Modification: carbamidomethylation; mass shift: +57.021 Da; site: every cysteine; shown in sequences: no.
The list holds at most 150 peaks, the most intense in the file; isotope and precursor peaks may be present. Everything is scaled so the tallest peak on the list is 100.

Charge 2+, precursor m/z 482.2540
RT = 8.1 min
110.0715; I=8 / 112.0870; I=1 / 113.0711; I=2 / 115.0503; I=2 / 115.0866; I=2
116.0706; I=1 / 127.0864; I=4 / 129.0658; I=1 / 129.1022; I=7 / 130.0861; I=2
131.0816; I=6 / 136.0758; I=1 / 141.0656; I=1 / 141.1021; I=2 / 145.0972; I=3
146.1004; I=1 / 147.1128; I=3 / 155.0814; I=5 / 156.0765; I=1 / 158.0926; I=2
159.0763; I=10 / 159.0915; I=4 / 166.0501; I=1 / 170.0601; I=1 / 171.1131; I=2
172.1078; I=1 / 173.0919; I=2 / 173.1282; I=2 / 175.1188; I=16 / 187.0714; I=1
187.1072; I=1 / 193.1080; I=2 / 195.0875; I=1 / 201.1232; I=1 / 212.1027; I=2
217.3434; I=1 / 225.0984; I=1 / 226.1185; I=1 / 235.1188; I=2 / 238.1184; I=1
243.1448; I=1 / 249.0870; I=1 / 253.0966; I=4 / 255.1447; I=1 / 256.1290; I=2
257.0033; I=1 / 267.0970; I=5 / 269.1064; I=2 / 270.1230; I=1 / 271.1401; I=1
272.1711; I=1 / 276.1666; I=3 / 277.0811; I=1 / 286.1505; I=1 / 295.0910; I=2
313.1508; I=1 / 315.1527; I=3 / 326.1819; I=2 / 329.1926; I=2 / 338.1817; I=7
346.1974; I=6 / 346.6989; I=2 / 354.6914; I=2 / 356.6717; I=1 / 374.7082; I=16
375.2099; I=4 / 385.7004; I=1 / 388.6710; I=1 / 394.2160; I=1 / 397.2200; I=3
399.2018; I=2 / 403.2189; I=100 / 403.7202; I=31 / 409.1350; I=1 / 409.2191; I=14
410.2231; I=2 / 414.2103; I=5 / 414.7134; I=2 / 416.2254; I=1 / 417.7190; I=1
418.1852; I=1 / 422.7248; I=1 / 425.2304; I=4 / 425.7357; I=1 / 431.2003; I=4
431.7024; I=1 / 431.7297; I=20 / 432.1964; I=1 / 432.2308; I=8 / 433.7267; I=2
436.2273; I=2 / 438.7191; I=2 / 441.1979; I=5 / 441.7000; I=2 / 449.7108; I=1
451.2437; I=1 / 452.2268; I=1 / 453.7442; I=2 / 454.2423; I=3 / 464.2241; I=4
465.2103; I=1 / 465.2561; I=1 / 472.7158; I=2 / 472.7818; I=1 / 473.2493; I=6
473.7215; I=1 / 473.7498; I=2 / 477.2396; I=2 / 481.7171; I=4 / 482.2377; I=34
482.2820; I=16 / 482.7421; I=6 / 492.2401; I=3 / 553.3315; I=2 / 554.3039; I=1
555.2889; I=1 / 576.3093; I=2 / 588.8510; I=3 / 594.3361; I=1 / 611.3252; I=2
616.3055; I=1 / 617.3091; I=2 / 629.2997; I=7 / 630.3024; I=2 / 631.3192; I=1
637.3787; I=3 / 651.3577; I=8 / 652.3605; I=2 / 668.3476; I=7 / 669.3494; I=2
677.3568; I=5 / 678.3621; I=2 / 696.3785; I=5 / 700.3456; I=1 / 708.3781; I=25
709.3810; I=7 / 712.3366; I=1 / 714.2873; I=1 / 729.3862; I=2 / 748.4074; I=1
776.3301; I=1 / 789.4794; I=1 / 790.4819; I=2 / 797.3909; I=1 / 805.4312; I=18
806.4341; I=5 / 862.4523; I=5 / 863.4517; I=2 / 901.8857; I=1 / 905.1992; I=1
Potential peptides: {"TGPGK(gg)AYR": "99%"}
Modified residues: a diglycine remnant of ubiquitin on K5; Monoisotopic mass: 962.4934 Da; Error: +0.1 ppm; Intensity explained: 52%; Source protein: RNA helicase (A0A0F7SU19); Protein's organism: Phaffia rhodozyma; Observed mass: 962.493 Da
Peak identities: 403.2189 [y6²⁺]; 403.7202 [y6²⁺ 13C]; 708.3781 [y5]; 431.7297 [y7²⁺]; 805.4312 [y6]; 175.1188 [y1]; 409.2191 [y3]; 159.0763 [b2]; 651.3577 [y4]; 432.2308 [y7²⁺ 13C]; 709.3810 [y5 13C]; 338.1817 [y2]; 473.2493 [prec-H2O²⁺]; 131.0816 [a2]; 862.4523 [y7]; 806.4341 [y6 13C]; 155.0814 [internal GP]; 127.0864 [internal GP-CO]; 454.2423 [internal GPGK(gg)]; 397.2200 [internal PGK(gg)]; 158.0926 [y1-NH3]; 473.7498 [prec-H2O²⁺ 13C]; 652.3605 [y4 13C]; 410.2231 [y3 13C]; 354.6914 [y5²⁺]; 326.1819 [y4²⁺]; 212.1027 [internal GPG]; 863.4517 [y7 13C]; 256.1290 [b3]; 238.1184 [b3-H2O]; 112.0870 [imm R-NH3]; 631.3192 [internal PGK(gg)AY]; 141.0656 [b2-H2O]; 136.0758 [imm Y]; 313.1508 [b4]; 555.2889 [b5]

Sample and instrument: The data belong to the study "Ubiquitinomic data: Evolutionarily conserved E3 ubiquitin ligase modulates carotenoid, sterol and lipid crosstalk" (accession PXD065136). The material is from Phaffia rhodozyma. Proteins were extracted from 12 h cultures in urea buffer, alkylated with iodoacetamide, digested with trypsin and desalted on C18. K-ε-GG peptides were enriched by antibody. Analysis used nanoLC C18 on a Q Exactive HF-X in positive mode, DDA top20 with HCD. Proteins were proteolysed with trypsin. Instrument and fragmentation method: Q Exactive HF-X, HCD.